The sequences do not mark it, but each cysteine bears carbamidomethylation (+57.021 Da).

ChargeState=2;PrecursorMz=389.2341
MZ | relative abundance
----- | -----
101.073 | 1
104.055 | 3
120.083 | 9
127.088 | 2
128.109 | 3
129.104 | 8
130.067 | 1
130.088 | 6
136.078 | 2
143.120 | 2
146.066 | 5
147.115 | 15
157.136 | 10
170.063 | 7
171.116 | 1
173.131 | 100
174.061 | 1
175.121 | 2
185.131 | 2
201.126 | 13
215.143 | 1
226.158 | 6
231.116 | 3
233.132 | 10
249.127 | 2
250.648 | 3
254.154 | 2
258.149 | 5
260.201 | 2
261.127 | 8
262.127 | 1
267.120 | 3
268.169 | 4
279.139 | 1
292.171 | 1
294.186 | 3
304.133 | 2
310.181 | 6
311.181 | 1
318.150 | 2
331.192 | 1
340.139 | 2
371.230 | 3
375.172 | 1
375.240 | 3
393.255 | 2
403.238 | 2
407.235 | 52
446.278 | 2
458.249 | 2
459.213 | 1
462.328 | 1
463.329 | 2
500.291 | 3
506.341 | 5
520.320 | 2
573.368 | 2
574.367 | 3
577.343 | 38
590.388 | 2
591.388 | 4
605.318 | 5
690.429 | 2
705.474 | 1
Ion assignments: a2 at 173.131, y3 at 407.235, y5 at 577.343, y1 at 147.115, b2 at 201.126, internal PY-CO at 233.132, y1-H2O at 129.104, internal PY at 261.127, y1-NH3 at 130.088, y2 at 310.181, b3 at 258.149, internal GLP at 268.169, y4 at 520.320, Y immonium at 136.078, y6 at 690.429, internal LG-CO at 143.120, y2-H2O at 292.171, internal LG at 171.116
Putative IDs:
  SLGLPYK, near certain, 99%
Theoretical neutral mass: 776.4432 Da
Share of listed intensity explained: 69%

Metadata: Recorded for this sample: material: bacterial cells; medium: meat simulation medium; time: exponential growth phase. Digestion enzyme: trypsin. Which instrument and fragmentation? Q Exactive HF-X and HCD.